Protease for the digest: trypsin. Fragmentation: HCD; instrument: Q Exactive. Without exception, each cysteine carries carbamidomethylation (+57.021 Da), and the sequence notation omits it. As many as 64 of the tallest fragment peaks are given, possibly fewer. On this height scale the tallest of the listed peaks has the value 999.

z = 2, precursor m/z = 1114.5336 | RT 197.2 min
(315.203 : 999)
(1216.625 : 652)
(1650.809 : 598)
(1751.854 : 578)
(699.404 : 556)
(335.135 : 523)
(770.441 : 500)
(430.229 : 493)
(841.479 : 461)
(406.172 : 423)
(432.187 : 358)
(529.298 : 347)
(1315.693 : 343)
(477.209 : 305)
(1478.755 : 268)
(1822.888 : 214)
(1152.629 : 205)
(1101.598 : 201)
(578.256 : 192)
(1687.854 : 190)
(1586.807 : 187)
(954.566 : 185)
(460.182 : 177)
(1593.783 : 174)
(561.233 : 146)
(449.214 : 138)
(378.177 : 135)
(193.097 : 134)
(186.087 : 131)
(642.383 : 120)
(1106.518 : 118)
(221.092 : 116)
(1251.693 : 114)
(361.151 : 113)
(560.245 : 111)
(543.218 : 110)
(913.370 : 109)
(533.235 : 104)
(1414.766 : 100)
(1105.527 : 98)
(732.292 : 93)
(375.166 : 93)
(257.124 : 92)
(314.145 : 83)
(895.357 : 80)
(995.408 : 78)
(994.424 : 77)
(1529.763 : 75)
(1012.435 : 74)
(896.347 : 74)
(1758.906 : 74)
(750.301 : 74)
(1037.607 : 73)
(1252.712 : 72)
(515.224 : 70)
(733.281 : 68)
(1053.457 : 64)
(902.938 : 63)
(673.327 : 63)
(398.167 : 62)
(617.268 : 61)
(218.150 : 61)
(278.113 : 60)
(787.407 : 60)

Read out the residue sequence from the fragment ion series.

Precursor record: m/z 1114.5336 | charge 2+ | neutral mass 2227.053 Da.

Series: y; read from: C-terminus; start: water plus a proton (19.018):
y2 218.150: +199.132 = maybe A + K; order not shown
y3 315.203: +97.053 = P
y4 430.229: +115.026 = D
y5 529.298: +99.069 = V
y6 642.383: +113.085 = L/I
y7 699.404: +57.021 = G
y8 770.441: +71.037 = A
y9 841.479: +71.038 = A
y10 954.566: +113.087 = L/I
y11 1101.598: +147.032 = M(+15.99)
y12 1216.625: +115.027 = D
y13 1315.693: +99.068 = V
y14 1478.755: +163.062 = Y
y15 1593.783: +115.028 = D
y16 1650.809: +57.026 = G
y17 1751.854: +101.045 = T
y18 1822.888: +71.034 = A
The last y ion falls 405.17 short of MH+, which corresponds to a gap (residues unknown)

Reading from the N-terminal end, the b series starts at a proton (1.007):
b2 221.092: +220.085 = maybe G + Y; order not shown
b3 335.135: +114.043 = N
b4 406.172: +71.037 = A
b5 477.209: +71.037 = A
b6 578.256: +101.047 = T
b8 750.301: +172.045 = maybe D + G; order not shown
b9 913.370: +163.069 = Y
b10 1012.435: +99.065 = V

That gives {220.085}NAATGDYVDM[Oxidation]LAAGLVDP{199.132}; these steps do not settle the rest. I and L are not distinguished.

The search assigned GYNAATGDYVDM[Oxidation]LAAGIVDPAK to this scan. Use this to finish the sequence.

GY accounts for the 220.085 gap (calc. 220.085).
AK accounts for the 199.132 gap (calc. 199.132).
Total: 2227.047 Da calculated, 2227.053 Da from the precursor.

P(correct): 99%
Fragment assignments: 186.087 = int NA, 193.097 = a(2), 218.150 = y(2), 221.092 = b(2), 257.124 = int NAA, 278.113 = int YN, 315.203 = y(3), 335.135 = b(3), 378.177 = a(4), 406.172 = b(4), 430.229 = y(4), 449.214 = a(5), 460.182 = b(5)-NH3, 477.209 = b(5), 529.298 = y(5), 560.245 = b(6)-H2O, 561.233 = b(6)-NH3, 578.256 = b(6), 617.268 = b(7)-H2O, 642.383 = y(6), 699.404 = y(7), 732.292 = b(8)-H2O, 733.281 = b(8)-NH3, 750.301 = b(8), 770.441 = y(8), 841.479 = y(9), 895.357 = b(9)-H2O, 896.347 = b(9)-NH3, 902.938 = y(18)-H2O(2+), 913.370 = b(9), 954.566 = y(10), 994.424 = b(10)-H2O, 995.408 = b(10)-NH3, 1012.435 = b(10), 1101.598 = y(11), 1105.527 = prec-H2O(2+), 1152.629 = y(12)-CH4SO, 1216.625 = y(12), 1251.693 = y(13)-CH4SO, 1315.693 = y(13), 1414.766 = y(14)-CH4SO, 1478.755 = y(14), 1586.807 = y(16)-CH4SO, 1593.783 = y(15), 1650.809 = y(16), 1687.854 = y(17)-CH4SO, 1751.854 = y(17), 1822.888 = y(18)